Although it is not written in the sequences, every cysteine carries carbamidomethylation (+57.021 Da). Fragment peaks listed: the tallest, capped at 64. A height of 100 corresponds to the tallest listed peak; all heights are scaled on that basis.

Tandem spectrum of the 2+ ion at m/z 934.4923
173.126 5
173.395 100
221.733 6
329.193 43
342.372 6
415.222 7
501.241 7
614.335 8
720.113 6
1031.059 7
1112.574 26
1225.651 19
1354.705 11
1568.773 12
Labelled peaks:
- 329.193: y3+ +PGR
- 501.241: y5+ +GD
- 614.335: y6+ +L
- 1112.574: y11+
- 1225.651: y12+ +L
- 1354.705: y13+ +E
- 1568.773: y15+ +DV
- 415.222: b4+
- 173.126: a2+
ID: SLVDVELGQEALLGDPGR
Assignment confidence: 0.90
PTMs: none
Calculated monoisotopic mass: 1866.9687 Da
Mass error: +0.7 ppm
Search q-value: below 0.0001
Cleavage: one end was not made by the enzyme
Stretches of unproven order: S1-V3, G8-L12, G14-D15, P16-R18

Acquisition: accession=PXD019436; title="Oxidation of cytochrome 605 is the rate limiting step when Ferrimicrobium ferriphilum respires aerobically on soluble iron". The biological source of the sample is Ferrimicrobium acidiphilum DSM 19497. Sample conditions: run type: fraction series; strain: DSM 19497; material: cells; fraction: basic reverse phase fraction 09. Enzymatic digestion was performed using trypsin. Instrument used: Orbitrap Fusion. Fragmentation used: HCD.